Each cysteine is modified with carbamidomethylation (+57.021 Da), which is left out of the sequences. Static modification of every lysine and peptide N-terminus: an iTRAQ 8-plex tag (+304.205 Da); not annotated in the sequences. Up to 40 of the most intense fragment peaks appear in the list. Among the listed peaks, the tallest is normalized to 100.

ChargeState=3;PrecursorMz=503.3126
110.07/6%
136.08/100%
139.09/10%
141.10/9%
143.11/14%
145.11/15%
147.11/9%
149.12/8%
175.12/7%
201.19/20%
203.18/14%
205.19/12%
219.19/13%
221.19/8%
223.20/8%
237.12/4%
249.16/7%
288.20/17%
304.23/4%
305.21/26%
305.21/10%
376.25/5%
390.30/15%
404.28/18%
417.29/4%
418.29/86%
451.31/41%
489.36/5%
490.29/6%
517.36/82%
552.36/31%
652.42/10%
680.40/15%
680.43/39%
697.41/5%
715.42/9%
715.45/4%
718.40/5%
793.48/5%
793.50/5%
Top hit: IVYLYTK
How sure: confident
Molecular formula: C59[13C]14H118N14[15N]2O17
Theoretical neutral mass: 1506.9271 Da
Precursor error: -7.4 ppm
Matched intensity: 64%
Bond coverage: 6 of 6
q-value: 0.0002
Taxon: Felis catus
Precursor neutral mass: 1506.916 Da
Labelled peaks:
mz,ion
136.08,imm Y
305.21,tag ion
390.30,a1
418.29,b1
451.31,y1
489.36,a2
517.36,b2
552.36,y2
652.42,a3
680.43,b3
697.41,y3-H2O
715.42,y3
793.50,b4

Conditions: Origin (species): Felis catus. Sample details: time: 7 days post-infection. Digest: trypsin. Analysis was carried out on TripleTOF 5600.